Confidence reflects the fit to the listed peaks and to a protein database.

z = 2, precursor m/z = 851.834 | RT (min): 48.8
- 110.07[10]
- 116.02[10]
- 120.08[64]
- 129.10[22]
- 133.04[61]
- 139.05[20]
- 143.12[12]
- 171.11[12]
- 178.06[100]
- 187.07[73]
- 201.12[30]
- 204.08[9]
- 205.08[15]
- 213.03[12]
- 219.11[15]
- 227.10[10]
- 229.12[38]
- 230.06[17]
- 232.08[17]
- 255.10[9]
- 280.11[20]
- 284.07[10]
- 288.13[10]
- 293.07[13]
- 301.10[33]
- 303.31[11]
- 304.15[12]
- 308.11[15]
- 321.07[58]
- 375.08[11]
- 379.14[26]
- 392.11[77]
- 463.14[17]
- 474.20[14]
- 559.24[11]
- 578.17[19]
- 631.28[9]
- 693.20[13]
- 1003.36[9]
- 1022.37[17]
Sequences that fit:
1. C(cam)C(cam)AADDKEAC(cam)FAVEG (confident)
PTMs: carbamidomethylation on C1, carbamidomethylation on C2 and carbamidomethylation on C10 | Elemental formula: C67H103N19O27S3 | Calculated monoisotopic mass: 1701.6433 Da | Matched intensity: 65% | Bonds covered: 7 of 14 | Source protein: Albumin (ALB, P02769) | Protein positions: 581-595 | Protein's organism: Bos taurus | Measured neutral mass: 1701.653 Da | Order not fixed by the main ion series: K7-A12, E14-G15
Assigned peaks:
- immonium F, 120.08
- a_1, 133.04
- AV-CO internal, 143.12
- AV internal, 171.11
- y_2-H2O, 187.07
- VE-CO internal, 201.12
- C(cam)A-CO internal, 204.08
- y_2, 205.08
- FA internal, 219.11
- VE internal, 229.12
- C(cam)A internal, 232.08
- C(cam)F-CO internal, 280.11
- a_2, 293.07
- y_3, 304.15
- C(cam)F internal, 308.11
- b_2, 321.07
- AC(cam)F internal, 379.14
- b_3, 392.11
- b_4, 463.14
- b_5, 578.17
- b_6, 693.20
- b_9-H2O, 1003.36

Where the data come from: Sample organism: Mus musculus. Sample details: strain: C57BL/6J; material: isolated lung alveolar type 2 cells; genotype: Sftpc I73T knock-in with Emc3 deletion in AT2 cells (I73T/CreERT;Emc3 flox/flox). Protein cleavage by trypsin. Spectra were acquired by HCD fragmentation; the instrument was Q Exactive HF.